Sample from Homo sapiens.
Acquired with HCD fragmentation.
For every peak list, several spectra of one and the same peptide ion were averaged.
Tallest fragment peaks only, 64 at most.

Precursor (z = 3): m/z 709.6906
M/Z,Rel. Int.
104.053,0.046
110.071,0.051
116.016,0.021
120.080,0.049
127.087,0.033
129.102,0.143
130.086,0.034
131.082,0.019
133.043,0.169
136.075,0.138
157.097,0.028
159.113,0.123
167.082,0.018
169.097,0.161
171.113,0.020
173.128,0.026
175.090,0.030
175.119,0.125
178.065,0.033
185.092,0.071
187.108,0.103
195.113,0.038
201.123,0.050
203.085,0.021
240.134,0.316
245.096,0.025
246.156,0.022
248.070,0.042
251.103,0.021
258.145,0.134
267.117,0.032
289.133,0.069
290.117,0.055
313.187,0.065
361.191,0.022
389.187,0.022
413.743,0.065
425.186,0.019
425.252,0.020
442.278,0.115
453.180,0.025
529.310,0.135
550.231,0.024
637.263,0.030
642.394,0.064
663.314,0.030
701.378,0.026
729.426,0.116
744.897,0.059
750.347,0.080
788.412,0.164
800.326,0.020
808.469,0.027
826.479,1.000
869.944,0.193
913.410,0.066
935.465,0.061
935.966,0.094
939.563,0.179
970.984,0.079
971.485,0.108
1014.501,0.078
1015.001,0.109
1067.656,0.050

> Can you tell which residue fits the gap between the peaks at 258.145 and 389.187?
A gap of 131.042 fits methionine (M), residue mass 131.040.

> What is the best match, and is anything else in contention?
VSAMYSSSSC[+57.0215]KLPSLSPVAR (prob. 99%)

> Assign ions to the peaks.
175.12: y1
246.16: y2
442.28: y4
529.31: y5
642.39: y6
729.43: y7
826.48: y8
413.74: y8^2
939.56: y9
1067.66: y10
701.38: y13^2
744.90: y14^2
788.41: y15^2
869.94: y16^2
935.47: y17^2
970.98: y18^2
1014.50: y19^2
187.11: b2
258.15: b3
389.19: b4
425.25: y4-NH3
313.19: y6-NH3^2
808.47: y8-H2O
169.10: b2-H2O
240.13: b3-H2O
159.11: a2
361.19: a4
157.10: internal-PS-CO
167.08: internal-PS-H2O
171.11: internal-VA
173.13: internal-SL-CO
175.09: internal-AM-CO
185.09: internal-PS
201.12: internal-SL
203.09: internal-AM
248.07: internal-SC[+57.0215]
251.10: internal-YS
289.13: internal-C[+57.0215]K
290.12: internal-SAM
453.18: internal-SAMY
104.05: imm(M)
133.04: imm(C(cam))
136.08: imm(Y)
935.97: y17^2 13C
971.49: y18^2 13C
1015.00: y19^2 13C

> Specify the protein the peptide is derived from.
Keratin, type I cuticular Ha5 (KRT35, Q92764), residues 28 to 47.